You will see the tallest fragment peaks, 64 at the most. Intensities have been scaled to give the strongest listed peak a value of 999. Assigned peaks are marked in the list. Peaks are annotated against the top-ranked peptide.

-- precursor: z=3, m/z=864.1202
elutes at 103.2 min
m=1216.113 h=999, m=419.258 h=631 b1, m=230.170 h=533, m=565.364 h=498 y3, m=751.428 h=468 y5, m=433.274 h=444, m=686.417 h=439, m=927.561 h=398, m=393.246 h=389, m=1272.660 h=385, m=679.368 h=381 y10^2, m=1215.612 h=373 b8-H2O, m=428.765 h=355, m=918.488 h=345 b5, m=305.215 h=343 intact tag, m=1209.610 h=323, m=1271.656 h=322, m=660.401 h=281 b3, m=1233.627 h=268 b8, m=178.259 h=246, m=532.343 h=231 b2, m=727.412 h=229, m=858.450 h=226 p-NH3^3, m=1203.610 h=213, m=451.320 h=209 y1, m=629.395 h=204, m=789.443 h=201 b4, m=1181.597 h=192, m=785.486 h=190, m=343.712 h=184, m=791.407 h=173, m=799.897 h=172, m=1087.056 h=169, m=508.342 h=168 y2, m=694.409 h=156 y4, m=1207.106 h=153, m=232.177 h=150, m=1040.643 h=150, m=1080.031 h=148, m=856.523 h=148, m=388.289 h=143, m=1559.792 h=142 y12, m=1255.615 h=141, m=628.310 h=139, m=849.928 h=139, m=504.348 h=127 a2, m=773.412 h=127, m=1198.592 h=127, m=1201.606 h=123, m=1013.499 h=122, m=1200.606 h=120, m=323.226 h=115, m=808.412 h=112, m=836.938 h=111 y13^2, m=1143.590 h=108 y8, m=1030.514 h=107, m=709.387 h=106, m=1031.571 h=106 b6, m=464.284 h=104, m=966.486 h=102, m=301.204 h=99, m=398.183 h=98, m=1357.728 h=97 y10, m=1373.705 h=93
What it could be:
1) [TMTpro]-NLQEEISDLTEQLGEGGK[TMTpro] with a sodium ion in place of a proton (+21.982 Da) (unlocalised), strong
Precursor neutral mass: 2589.339 Da

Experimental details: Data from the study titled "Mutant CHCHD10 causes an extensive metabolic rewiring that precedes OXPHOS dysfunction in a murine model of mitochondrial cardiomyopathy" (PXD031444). Source organism: Mus musculus. Conditions of this sample: material: heart. Proteins were digested with trypsin. How were the spectra acquired? On Orbitrap Fusion Lumos, using HCD.